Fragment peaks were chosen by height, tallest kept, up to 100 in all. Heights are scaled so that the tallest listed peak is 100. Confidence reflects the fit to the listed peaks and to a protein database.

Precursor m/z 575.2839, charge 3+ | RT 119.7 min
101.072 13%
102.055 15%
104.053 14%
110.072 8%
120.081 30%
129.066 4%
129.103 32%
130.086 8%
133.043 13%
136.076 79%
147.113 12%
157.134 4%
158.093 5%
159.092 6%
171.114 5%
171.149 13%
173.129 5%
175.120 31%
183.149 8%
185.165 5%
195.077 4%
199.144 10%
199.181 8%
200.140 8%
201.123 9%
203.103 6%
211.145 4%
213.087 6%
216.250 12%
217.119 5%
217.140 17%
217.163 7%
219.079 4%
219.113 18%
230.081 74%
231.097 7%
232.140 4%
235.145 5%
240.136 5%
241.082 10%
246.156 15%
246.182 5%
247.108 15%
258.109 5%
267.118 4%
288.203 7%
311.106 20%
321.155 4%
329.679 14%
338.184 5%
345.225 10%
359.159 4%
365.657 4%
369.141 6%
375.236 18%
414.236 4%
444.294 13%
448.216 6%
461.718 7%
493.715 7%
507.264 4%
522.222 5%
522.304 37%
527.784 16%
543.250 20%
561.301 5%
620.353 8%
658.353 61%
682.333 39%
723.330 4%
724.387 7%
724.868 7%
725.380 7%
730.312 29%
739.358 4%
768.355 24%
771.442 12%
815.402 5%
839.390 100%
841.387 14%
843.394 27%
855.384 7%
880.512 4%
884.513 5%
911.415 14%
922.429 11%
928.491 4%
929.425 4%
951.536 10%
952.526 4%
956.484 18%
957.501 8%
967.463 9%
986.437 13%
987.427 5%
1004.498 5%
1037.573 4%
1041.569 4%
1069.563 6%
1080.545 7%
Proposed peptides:
#1 EEQEKLGDIC(cam)FSLR, probability 99%
Formula: C73H118N20O26S
Error: +3.0 ppm
Intensity explained: 22%
Bonds covered: 8 of 13
Stretches of unproven order: E1-K5, G7-D8
Marked peaks: Imm-Q (101.072) | a1 (102.055) | Imm-F (120.081) | Imm-C(cam) (133.043) | y1-NH3 (158.093) | y1 (175.120) | a2 (231.097) | b2-H2O (241.082) | y2 (288.203) | a3 (359.159) | b3-H2O (369.141) | y3 (375.236) | y4 (522.304) | y5 (682.333) | y12-NH3++ (724.868) | b6-H2O (739.358) | b8-H2O (911.415) | b8 (929.425) | y8 (967.463) | y9 (1080.545)

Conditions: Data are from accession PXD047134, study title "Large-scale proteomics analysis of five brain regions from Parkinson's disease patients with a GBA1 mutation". Origin (species): Homo sapiens. Proteins were digested with trypsin. Spectra from Q Exactive HF, fragmentation method HCD.